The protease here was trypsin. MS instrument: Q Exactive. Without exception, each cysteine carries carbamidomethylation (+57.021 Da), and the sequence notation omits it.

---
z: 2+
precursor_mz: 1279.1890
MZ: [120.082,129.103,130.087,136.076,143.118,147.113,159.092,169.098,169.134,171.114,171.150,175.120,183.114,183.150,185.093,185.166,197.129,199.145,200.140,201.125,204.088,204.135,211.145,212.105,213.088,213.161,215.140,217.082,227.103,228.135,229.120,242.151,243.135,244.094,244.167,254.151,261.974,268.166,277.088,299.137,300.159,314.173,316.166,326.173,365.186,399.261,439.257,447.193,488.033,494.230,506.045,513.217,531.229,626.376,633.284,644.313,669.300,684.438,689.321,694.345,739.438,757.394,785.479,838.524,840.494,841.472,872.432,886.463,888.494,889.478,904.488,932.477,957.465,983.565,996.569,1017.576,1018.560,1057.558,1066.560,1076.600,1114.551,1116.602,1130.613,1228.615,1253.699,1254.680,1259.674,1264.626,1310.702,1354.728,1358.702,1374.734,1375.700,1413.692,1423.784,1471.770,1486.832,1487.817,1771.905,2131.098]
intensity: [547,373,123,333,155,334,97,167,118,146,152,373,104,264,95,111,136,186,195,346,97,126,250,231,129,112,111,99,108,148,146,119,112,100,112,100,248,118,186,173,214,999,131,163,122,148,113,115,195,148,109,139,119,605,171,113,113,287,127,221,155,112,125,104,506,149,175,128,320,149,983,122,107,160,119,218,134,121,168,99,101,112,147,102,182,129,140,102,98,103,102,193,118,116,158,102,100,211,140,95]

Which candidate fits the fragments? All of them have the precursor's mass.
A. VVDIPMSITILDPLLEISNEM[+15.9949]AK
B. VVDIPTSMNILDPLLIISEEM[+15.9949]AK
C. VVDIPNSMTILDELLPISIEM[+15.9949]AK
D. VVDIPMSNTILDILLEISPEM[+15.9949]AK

Which one? C, VVDIPNSMTILDELLPISIEM[+15.9949]AK. Count of matched b and y ions: 7 for A, 10 for B, 13 for C and 10 for D.

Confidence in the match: very high
Peaks accounted for: b3 at 314.173; y8 at 904.488; y1-18 at 129.103; y2-17 at 201.125; y1 at 147.113; y6 at 694.345; y9 at 1017.576; y13 at 1487.817; y2-18 at 200.140; y12 at 1374.734; b2 at 199.145; PNS internal at 299.137; DIP internal at 326.173; a2 at 171.150; y4 at 494.230; y11 at 1259.674; y8-18 at 886.463; y1-17 at 130.087; y3 at 365.186; y19-17^2+ at 1057.558; PNSMT internal at 531.229; PNSMTI internal at 644.313; b9 at 957.465; y19 at 2131.098